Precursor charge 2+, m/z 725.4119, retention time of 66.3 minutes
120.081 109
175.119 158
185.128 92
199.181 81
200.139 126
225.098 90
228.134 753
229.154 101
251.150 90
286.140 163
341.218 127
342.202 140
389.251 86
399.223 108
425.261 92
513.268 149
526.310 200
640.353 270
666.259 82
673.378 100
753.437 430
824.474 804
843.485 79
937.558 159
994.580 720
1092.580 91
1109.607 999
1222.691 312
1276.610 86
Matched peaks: 175.119: y(1), 185.128: internal LA, 200.139: a(2), 228.134: b(2), 251.150: internal HL, 286.140: internal LDG, 341.218: b(3), 342.202: internal LLD, 399.223: internal LLDG, 425.261: y(3), 513.268: b(5), 526.310: y(4), 640.353: y(5), 753.437: y(6), 824.474: y(7), 937.558: y(8), 994.580: y(9), 1092.580: y(10)-NH3, 1109.607: y(10), 1222.691: y(11)
Peptide candidates:
1. (carb)-ALLDGLALNTHLR [99%]
Modifications: carbamylation on the N-terminus | Molecular formula: C63H108N20O19 | Monoisotopic mass: 1448.8100 Da | From protein: Capping protein, Arp2/3 and myosin-I linker protein 2 (CARMIL2, Q6F5E8) | Protein's organism: Homo sapiens | Precursor neutral mass: 1448.809 Da | Order not fixed by the main ion series: A1-L2, H11-L12

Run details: The material is from Homo sapiens. Experimental condition: clinical group: histologically normal; time: adult; material: CD4+ T cells; extract: basic reversed-phase peptide fractionation; method: basic reversed-phase fractionation, LTQ Orbitrap Elite; fraction: 02. Enzyme: trypsin. Method used for fragmentation: HCD.